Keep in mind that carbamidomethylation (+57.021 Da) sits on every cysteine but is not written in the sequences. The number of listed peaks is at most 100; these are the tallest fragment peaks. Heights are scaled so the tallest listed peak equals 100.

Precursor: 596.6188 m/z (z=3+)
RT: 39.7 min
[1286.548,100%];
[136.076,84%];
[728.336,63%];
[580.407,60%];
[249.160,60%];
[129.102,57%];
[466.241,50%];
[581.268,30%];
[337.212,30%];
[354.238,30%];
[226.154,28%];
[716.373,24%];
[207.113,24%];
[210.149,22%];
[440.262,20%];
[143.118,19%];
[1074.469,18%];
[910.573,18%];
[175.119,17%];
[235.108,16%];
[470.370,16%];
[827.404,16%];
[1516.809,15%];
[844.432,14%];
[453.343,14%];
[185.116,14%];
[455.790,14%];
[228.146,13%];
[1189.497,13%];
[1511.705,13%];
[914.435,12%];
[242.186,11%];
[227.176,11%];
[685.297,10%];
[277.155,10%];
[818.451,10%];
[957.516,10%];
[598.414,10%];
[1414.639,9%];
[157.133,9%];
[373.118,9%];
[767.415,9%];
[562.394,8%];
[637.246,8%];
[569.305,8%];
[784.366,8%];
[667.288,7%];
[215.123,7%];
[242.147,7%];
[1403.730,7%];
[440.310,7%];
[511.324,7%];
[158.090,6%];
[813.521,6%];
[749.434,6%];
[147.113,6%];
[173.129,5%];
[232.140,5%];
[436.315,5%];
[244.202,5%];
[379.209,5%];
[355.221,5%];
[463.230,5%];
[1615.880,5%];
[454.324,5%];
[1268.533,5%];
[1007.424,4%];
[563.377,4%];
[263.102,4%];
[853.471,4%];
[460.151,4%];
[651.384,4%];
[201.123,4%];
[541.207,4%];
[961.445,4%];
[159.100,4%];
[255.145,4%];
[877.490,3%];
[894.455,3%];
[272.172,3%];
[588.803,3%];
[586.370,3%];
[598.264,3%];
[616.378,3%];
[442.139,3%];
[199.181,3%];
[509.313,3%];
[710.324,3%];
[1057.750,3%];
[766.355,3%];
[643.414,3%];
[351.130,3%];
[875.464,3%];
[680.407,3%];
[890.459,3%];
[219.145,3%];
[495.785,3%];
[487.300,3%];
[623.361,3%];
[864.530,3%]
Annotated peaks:
136.076	immonium Y
158.090	y1-NH3
175.119	y1
207.113	internal SF-CO
226.154	internal PK
232.140	y2
235.108	internal SF
249.160	a2
263.102	internal FD
277.155	b2
373.118	internal PDC
379.209	y3
460.151	internal PDCS
466.241	y4
581.268	y5
598.264	internal PKPDC
685.297	internal PKPDCS
710.324	y6-H2O
728.336	y6
827.404	y7
914.435	y8
961.445	b8
1074.469	y9
1189.497	y10
1268.533	y11-H2O
1286.548	y11
1414.639	y12
1511.705	y13
Proposed peptides:
1. LYPKPDCSVFDSFGR [99%]
Bonds covered: 13 of 14
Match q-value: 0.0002
From protein: SNU114 homolog (LOC112278359, A9TEJ6)
Stretches of unproven order: L1-Y2

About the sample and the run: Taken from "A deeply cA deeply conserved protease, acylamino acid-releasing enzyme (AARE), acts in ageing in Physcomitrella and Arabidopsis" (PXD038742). Protonema extracts; anti-GFP (GFP-Trap) immunoprecipitation of Citrine-tagged AARE; SDS-PAGE band excision or on-bead trypsin digestion, C18 StageTips; nanoLC-MS/MS on Orbitrap Q Exactive Plus; Mascot and MaxQuant label-free quantification. Sample conditions: organism: Physcomitrella patens. The proteins had been digested by trypsin.